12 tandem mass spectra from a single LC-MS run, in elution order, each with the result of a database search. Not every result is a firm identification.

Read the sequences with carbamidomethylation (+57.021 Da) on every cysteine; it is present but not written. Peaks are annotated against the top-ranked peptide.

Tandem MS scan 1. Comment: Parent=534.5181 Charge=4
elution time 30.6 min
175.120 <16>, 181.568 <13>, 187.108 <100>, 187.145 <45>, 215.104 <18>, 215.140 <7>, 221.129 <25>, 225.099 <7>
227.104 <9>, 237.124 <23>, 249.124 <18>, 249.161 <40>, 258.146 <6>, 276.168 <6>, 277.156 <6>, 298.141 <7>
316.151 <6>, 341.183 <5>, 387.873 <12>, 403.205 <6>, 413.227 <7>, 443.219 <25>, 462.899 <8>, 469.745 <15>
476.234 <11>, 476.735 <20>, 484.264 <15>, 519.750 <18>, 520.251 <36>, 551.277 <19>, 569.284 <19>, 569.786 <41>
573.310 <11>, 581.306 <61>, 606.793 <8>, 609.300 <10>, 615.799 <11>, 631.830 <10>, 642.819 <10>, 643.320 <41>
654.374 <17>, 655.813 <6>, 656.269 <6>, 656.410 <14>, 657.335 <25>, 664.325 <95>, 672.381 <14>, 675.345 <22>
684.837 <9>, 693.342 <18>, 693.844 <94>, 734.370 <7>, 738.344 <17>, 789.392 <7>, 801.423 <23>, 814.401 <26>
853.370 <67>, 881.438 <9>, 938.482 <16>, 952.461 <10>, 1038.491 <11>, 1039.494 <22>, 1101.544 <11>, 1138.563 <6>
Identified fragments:
m/z 175.120: y1 +R
m/z 738.344: y6
m/z 581.306: y9^2 +PK[Acetyl]R
m/z 387.873: y9^3
m/z 631.830: y10^2 +T
m/z 675.345: y11^2 +S
m/z 237.124: a2
Top hit: TYSK[Acetyl]TYSTPK[Acetyl]RPYESSR
Conf.: very weak

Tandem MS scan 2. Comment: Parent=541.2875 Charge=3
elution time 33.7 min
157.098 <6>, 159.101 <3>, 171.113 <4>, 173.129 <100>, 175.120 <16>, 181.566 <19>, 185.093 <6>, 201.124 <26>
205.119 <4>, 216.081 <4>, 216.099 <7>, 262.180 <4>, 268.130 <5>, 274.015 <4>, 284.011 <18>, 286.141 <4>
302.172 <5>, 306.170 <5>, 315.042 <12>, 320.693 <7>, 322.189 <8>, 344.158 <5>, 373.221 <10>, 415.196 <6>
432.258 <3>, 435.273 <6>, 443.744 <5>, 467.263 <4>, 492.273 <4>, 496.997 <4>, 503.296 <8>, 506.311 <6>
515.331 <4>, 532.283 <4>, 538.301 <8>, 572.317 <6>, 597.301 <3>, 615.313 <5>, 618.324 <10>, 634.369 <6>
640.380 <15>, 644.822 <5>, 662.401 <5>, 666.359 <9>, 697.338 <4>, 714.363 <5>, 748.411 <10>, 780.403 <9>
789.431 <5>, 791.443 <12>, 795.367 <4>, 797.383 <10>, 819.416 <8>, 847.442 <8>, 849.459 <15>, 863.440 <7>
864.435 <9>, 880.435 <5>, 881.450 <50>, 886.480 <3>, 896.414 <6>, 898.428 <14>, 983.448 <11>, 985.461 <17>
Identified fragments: none
Top hit: none found

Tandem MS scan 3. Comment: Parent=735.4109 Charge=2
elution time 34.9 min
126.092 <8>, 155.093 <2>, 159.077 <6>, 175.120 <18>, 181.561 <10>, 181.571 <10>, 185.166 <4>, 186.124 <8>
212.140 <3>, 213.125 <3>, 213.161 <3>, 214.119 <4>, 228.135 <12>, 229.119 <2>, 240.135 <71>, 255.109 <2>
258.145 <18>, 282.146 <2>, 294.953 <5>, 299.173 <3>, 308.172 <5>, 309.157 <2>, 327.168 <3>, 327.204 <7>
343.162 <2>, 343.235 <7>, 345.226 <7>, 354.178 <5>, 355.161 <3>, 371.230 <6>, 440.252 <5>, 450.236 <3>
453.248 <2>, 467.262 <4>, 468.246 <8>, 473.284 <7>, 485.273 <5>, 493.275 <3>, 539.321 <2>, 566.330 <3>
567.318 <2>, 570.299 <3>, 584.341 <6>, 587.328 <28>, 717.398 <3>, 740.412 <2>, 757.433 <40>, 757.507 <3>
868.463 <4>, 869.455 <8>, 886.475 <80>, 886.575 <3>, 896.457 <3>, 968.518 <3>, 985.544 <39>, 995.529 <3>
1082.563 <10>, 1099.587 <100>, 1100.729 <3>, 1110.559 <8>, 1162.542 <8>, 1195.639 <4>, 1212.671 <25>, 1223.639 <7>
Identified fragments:
m/z 175.120: y1 +R
m/z 345.226: y2 +K[Acetyl]
m/z 473.284: y3 +Q
m/z 587.328: y4 +N
m/z 757.433: y5 +K[Acetyl]
m/z 886.475: y6 +E
m/z 985.544: y7 +V
m/z 493.275: y7^2
m/z 1099.587: y8 +N
m/z 1212.671: y9 +I
m/z 159.077: b2 +AS
m/z 258.145: b3 +V
m/z 371.230: b4 +I
m/z 485.273: b5 +N
m/z 584.341: b6 +V
m/z 570.299: y4-NH3
m/z 740.412: y5-NH3
m/z 868.463: y6-H2O
m/z 869.455: y6-NH3
m/z 968.518: y7-NH3
m/z 1082.563: y8-NH3
m/z 1195.639: y9-NH3
m/z 240.135: b3-H2O
m/z 467.262: b5-H2O
m/z 468.246: b5-NH3
m/z 566.330: b6-H2O
m/z 567.318: b6-NH3
m/z 343.235: a4
m/z 185.166: internal VI-CO
m/z 186.124: internal NV-CO
m/z 213.161: internal VI
m/z 214.119: internal NV
m/z 228.135: internal IN
m/z 229.119: internal VE
m/z 299.173: internal QK[Acetyl]
m/z 327.204: internal VIN
m/z 343.162: internal NVE
m/z 126.092: immonium K(ac)-NH3
Top hit: ASVINVEK[Acetyl]NQK[Acetyl]R
Conf.: strong
Formula: C62H108N20O21
Species: Saccharomyces cerevisiae

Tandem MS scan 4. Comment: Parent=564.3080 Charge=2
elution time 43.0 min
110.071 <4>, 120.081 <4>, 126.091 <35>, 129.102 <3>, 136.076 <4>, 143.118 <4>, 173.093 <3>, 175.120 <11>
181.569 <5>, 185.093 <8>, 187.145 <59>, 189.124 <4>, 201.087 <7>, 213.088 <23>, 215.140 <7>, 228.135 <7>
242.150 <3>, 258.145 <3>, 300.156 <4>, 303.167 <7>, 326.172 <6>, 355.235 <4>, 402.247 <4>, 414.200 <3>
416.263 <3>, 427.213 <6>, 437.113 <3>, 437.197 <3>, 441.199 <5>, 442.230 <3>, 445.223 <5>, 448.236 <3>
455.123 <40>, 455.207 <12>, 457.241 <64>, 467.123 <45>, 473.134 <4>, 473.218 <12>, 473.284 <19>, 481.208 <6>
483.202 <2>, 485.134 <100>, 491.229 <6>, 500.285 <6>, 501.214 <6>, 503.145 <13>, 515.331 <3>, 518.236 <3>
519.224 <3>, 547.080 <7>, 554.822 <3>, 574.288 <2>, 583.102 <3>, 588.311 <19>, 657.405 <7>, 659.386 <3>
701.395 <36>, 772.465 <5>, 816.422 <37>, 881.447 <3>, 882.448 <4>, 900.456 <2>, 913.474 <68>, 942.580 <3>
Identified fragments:
m/z 175.120: y1 +R
m/z 402.247: y3 +QV
m/z 473.284: y4 +A
m/z 588.311: y5 +D
m/z 701.395: y6 +L
m/z 816.422: y7 +D
m/z 913.474: y8 +P
m/z 457.241: y8^2
m/z 215.140: b2 +TI
m/z 448.236: y8-H2O^2
m/z 187.145: a2
m/z 185.093: internal PD-CO
m/z 213.088: internal PD
m/z 228.135: internal QV
m/z 300.156: internal LDA
m/z 326.172: internal IPD
m/z 414.200: internal DAQV
m/z 441.199: internal PDLD
Top hit: TIPDLDAQVR
Conf.: very strong
Formula: C48H82N14O17
Species: Saccharomyces cerevisiae

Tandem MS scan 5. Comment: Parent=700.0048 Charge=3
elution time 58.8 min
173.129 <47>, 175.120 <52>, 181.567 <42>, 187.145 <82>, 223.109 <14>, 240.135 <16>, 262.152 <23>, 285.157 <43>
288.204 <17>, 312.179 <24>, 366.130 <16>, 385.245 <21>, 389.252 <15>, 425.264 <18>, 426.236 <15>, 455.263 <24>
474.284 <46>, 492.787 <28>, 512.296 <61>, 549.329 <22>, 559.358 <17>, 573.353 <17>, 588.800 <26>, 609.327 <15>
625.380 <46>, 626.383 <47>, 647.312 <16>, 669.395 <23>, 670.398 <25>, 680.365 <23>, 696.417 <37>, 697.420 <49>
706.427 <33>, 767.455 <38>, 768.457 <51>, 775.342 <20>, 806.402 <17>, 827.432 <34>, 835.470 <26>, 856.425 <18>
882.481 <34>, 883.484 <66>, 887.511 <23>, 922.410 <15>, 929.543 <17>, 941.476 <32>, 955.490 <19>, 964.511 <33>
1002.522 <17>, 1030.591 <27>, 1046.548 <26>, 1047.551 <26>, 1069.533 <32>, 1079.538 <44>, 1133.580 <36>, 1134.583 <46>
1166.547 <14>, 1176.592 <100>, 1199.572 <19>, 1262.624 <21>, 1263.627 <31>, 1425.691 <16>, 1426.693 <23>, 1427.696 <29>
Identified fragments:
m/z 175.120: y1 +R
m/z 288.204: y2 +L
m/z 389.252: y3 +T
m/z 559.358: y4 +K[Acetyl]
m/z 706.427: y5 +F
m/z 835.470: y6 +E
m/z 964.511: y7 +E
m/z 1079.538: y8 +D
m/z 1176.592: y9 +P
m/z 588.800: y9^2
m/z 775.342: b7
m/z 922.410: b8 +F
m/z 385.245: internal K[Acetyl]TL
Top hit: TM[Oxidation]K[Acetyl]QGGNFPDEEFK[Acetyl]TLR
Conf.: moderate

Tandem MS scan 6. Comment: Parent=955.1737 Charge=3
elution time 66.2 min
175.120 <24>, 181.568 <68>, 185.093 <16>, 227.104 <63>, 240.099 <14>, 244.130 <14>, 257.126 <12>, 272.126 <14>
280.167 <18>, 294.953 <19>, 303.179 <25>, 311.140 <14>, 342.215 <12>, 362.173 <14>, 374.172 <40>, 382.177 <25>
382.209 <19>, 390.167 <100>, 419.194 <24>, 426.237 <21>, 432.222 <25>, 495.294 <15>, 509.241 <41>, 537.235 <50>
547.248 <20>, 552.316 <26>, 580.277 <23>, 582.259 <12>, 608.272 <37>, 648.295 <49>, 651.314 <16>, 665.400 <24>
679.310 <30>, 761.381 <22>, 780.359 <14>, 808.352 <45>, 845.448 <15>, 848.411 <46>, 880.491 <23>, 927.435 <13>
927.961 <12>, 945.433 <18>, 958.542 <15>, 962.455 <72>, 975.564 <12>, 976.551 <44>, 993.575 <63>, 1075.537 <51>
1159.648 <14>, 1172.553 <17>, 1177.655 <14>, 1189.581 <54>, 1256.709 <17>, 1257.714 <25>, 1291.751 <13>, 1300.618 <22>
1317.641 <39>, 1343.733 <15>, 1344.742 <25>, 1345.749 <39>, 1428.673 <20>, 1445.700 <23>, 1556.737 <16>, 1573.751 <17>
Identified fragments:
m/z 175.120: y1 +R
m/z 303.179: y2 +Q
m/z 432.222: y3 +E
m/z 547.248: y4 +D
m/z 648.295: y5 +T
m/z 761.381: y6 +L
m/z 848.411: y7 +S
m/z 962.455: y8 +N
m/z 1075.537: y9 +L
m/z 1189.581: y10 +N
m/z 1317.641: y11 +Q
m/z 1445.700: y12 +Q
m/z 1573.751: y13 +Q
m/z 382.209: b4
m/z 552.316: b5 +K[Acetyl]
m/z 665.400: b6 +L
m/z 880.491: b8 +TN
m/z 993.575: b9 +I
m/z 1177.655: b11 +PS
m/z 945.433: y8-NH3
m/z 1172.553: y10-NH3
m/z 1300.618: y11-NH3
m/z 1428.673: y12-NH3
m/z 1556.737: y13-NH3
m/z 975.564: b9-H2O
m/z 976.551: b9-NH3
m/z 1159.648: b11-H2O
m/z 185.093: internal PS
m/z 257.126: internal QQ
m/z 426.237: internal TNIP
m/z 495.294: internal PGK[Acetyl]K[Acetyl]
Top hit: GPGK[Acetyl]K[Acetyl]LTNIPSIQQQNLNSLTDEQR
Conf.: strong
Formula: C121H203N37O43
Species: Saccharomyces cerevisiae

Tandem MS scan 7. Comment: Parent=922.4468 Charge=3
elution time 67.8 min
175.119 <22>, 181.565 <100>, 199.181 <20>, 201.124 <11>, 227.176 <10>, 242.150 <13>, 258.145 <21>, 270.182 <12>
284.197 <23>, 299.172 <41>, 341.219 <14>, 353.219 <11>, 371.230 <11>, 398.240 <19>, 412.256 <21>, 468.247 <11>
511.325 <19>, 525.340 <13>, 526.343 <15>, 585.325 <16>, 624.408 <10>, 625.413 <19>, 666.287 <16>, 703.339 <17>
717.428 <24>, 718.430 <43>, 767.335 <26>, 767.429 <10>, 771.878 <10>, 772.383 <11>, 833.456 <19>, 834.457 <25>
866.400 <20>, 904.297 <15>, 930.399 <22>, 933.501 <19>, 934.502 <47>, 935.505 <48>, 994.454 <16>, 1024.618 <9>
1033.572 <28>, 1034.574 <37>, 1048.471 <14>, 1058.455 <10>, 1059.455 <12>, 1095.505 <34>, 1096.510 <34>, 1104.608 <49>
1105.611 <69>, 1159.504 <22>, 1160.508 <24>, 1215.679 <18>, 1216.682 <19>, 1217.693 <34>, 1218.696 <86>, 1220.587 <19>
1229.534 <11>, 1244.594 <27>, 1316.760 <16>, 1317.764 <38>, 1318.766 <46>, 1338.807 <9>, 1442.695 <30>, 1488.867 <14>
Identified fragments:
m/z 175.119: y1 +R
m/z 666.287: y5
m/z 767.335: y6 +T
m/z 930.399: y7 +Y
m/z 1058.455: y8 +Q
m/z 1159.504: y9 +T
m/z 585.325: b5
m/z 703.339: y6-CH4SO
m/z 866.400: y7-CH4SO
m/z 994.454: y8-CH4SO
m/z 1095.505: y9-CH4SO
m/z 767.429: b7-H2O
m/z 201.124: a2
m/z 1059.455: y8 M+1
m/z 1096.510: y9-CH4SO M+1
m/z 1160.508: y9 M+1
Top hit: IDVSK[Acetyl]LSLQYDSNVTQYTNETM[Oxidation]R isolated at M+2
Conf.: moderate
Could also be: IDVSK[Acetyl]LSLQYDSN[Deamidated]VTQYTNETM[Oxidation]R isolated at M+1 (very weak)
Deamidation and a 13C precursor both add about 1 Da.
Species: Saccharomyces cerevisiae

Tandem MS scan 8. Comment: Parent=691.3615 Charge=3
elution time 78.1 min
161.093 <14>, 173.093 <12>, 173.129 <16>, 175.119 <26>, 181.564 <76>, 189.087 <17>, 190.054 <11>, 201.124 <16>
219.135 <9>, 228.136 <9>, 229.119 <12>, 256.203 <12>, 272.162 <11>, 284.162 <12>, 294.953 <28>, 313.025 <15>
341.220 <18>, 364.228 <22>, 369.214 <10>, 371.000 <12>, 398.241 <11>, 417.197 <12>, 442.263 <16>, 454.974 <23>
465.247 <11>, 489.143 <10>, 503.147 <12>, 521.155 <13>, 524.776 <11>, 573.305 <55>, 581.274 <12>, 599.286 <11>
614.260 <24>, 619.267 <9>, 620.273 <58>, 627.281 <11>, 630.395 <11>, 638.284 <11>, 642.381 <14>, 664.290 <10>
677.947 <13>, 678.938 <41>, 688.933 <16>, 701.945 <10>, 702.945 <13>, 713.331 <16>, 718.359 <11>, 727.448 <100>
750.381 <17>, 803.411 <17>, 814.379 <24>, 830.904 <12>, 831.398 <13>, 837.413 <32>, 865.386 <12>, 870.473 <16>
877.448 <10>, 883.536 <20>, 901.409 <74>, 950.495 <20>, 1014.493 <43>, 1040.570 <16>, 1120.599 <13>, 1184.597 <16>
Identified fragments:
m/z 175.119: y1 +R
m/z 614.260: y4 +M[Oxidation]YE
m/z 713.331: y5 +V
m/z 814.379: y6 +T
m/z 901.409: y7 +S
m/z 1014.493: y8 +L
m/z 1184.597: y9 +K[Acetyl]
m/z 189.087: b2 +ST
m/z 417.197: b4 +LD
m/z 718.359: b7 +SLT
m/z 750.381: y6-CH4SO
m/z 837.413: y7-CH4SO
m/z 950.495: y8-CH4SO
m/z 1120.599: y9-CH4SO
m/z 877.448: y14-NH3^2
m/z 284.162: b3-H2O
m/z 1040.570: b9-H2O
m/z 161.093: a2
m/z 442.263: internal TK[Acetyl]K[Acetyl]
Top hit: STLDSLTK[Acetyl]K[Acetyl]LSTVM[Oxidation]YER
Conf.: strong
Formula: C89H150N22O32S
Species: Saccharomyces cerevisiae

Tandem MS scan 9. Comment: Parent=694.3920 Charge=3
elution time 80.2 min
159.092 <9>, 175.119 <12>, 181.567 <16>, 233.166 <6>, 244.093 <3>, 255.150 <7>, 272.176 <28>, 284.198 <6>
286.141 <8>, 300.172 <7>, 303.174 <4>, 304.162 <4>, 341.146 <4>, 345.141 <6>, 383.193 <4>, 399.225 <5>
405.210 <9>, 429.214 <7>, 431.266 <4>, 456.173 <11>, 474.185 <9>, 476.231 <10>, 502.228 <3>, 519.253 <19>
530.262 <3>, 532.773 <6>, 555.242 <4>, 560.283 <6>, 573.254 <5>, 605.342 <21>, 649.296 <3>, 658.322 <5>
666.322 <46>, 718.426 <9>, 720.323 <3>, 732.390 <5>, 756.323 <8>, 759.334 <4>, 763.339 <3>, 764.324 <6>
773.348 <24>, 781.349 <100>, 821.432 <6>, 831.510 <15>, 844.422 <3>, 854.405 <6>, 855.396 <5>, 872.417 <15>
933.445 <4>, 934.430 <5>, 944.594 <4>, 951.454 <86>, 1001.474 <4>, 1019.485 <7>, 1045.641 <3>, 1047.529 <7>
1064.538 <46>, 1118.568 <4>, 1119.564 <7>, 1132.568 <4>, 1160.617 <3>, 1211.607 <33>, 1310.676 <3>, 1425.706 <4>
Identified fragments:
m/z 175.119: y1 +R
m/z 605.342: y5
m/z 303.174: y5^2
m/z 718.426: y6 +L
m/z 831.510: y7 +I
m/z 944.594: y8 +I
m/z 1045.641: y9 +T
m/z 821.432: b6
m/z 1119.564: b9-H2O
m/z 560.283: b9-H2O^2
m/z 159.092: immonium W
Top hit: IHVDWK[Acetyl]SQTIILPIYGR
Conf.: strong
Formula: C98H153N25O25
Species: Saccharomyces cerevisiae

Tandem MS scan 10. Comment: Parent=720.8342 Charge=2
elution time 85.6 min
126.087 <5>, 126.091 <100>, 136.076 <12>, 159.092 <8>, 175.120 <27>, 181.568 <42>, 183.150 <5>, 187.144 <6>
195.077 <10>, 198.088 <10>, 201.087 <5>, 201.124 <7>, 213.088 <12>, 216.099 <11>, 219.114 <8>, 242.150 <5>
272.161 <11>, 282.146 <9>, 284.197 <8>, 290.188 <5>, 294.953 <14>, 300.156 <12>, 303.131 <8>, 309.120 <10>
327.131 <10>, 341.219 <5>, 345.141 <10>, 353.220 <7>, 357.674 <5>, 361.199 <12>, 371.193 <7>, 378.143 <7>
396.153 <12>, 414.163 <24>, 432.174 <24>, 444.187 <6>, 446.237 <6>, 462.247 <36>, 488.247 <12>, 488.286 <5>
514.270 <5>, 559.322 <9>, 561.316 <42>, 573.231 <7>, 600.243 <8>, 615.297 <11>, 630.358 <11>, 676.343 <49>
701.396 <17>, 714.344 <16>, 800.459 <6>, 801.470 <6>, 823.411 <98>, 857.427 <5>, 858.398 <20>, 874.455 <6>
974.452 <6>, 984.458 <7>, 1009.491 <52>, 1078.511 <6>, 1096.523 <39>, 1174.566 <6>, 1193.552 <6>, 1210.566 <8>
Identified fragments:
m/z 175.120: y1 +R
m/z 361.199: y2 +W
m/z 462.247: y3 +T
m/z 561.316: y4 +V
m/z 676.343: y5 +D
m/z 823.411: y6 +F
m/z 1009.491: y7 +W
m/z 1096.523: y8 +S
m/z 1210.566: y9 +N
m/z 345.141: b3 +[Acetyl]-STN
m/z 432.174: b4 +S
m/z 1078.511: y8-H2O
m/z 213.088: b2-H2O
m/z 327.131: b3-H2O
m/z 414.163: b4-H2O
m/z 600.243: b5-H2O
m/z 198.088: internal TN-H2O
m/z 201.124: internal VT
m/z 216.099: internal TN
m/z 303.131: internal TNS
m/z 159.092: immonium W
Top hit: [Acetyl]-STNSWFDVTWR
Conf.: strong
Formula: C66H89N17O20
Species: Saccharomyces cerevisiae

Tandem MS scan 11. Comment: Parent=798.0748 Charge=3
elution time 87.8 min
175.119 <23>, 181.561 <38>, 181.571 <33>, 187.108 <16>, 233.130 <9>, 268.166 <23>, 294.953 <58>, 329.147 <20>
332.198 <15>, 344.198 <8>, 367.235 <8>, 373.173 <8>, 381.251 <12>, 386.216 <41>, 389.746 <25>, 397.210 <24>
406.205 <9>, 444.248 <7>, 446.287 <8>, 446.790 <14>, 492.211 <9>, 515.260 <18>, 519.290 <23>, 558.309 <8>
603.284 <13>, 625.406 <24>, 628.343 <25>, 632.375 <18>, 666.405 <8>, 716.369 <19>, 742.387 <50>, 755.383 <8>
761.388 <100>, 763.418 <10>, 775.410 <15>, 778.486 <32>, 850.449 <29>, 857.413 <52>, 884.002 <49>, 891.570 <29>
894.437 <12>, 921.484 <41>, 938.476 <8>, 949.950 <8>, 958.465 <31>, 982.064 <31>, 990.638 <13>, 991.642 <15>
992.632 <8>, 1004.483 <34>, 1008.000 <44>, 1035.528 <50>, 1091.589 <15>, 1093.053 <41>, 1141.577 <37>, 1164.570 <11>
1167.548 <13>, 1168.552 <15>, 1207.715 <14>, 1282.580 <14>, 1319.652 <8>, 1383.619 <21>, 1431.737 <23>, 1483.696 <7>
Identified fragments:
m/z 175.119: y1 +R
m/z 628.343: y5
m/z 775.410: y6 +F
m/z 938.476: y7 +Y
m/z 1035.528: y8 +P
m/z 1164.570: y9 +E
m/z 1431.737: y11 +PK[Acetyl]
m/z 716.369: y11^2
m/z 329.147: b3 +DVN
m/z 492.211: b4 +Y
m/z 187.108: a2
Top hit: DVNYLWK[Acetyl]PK[Acetyl]EPYFPLNER
Conf.: strong
Formula: C114H162N26O31
Species: Saccharomyces cerevisiae

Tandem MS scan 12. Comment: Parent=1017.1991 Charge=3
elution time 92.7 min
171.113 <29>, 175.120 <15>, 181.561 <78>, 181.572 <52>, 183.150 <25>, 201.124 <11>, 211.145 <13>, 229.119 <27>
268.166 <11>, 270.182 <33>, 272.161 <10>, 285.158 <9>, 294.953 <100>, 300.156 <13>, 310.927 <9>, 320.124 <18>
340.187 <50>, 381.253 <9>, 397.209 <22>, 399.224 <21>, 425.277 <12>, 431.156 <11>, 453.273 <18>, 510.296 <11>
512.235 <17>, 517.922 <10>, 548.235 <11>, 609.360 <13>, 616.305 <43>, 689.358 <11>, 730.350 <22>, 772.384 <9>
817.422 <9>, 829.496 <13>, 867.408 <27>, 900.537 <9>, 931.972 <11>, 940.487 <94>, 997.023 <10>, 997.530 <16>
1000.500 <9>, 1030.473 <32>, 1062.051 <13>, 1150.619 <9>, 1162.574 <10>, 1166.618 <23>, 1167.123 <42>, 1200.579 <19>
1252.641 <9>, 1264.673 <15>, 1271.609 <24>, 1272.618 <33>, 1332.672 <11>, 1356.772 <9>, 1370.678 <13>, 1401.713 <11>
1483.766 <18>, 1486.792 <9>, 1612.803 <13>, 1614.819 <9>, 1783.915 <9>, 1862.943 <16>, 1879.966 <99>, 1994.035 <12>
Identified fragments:
m/z 175.120: y1 +R
m/z 616.305: y5
m/z 730.350: y6 +N
m/z 867.408: y7 +H
m/z 1030.473: y8 +Y
m/z 1200.579: y9 +K[Acetyl]
m/z 1271.609: y10 +A
m/z 1370.678: y11 +V
m/z 1483.766: y12 +L
m/z 1612.803: y13 +E
m/z 1879.966: y15 +PK[Acetyl]
m/z 940.487: y15^2
m/z 997.023: y16^2 +I
m/z 1166.618: y19^2 +PIE
m/z 1252.641: y21^2 +GD
m/z 171.113: b2 +AV
m/z 270.182: b3 +V
m/z 399.224: b4 +E
m/z 1862.943: y15-NH3
m/z 931.972: y15-NH3^2
m/z 183.150: internal PI-CO
m/z 201.124: internal VE-CO
m/z 211.145: internal PI
m/z 229.119: internal VE
m/z 268.166: internal PK[Acetyl]
m/z 272.161: internal K[Acetyl]E-CO
m/z 300.156: internal K[Acetyl]E
m/z 320.124: internal FGD
m/z 340.187: internal PIE
m/z 397.209: internal PK[Acetyl]E
m/z 453.273: internal PIEI
m/z 510.296: internal EIPK[Acetyl]
m/z 609.360: internal PK[Acetyl]ELV
m/z 997.530: y16^2 M+1
m/z 1167.123: y19^2 M+1
m/z 1272.618: y10 M+1
Top hit: AVVEFGDPIEIPK[Acetyl]ELVAK[Acetyl]YHNPETNR
Conf.: strong
Formula: C138H213N35O43
Species: Saccharomyces cerevisiae

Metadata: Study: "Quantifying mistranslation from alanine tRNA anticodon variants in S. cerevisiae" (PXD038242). Sample source (organism): Saccharomyces cerevisiae. Recorded for this sample: material: cells; medium: medium lacking leucine and uracil. Cleavage enzyme: trypsin. Precursors were fragmented using HCD; instrument: Orbitrap Eclipse.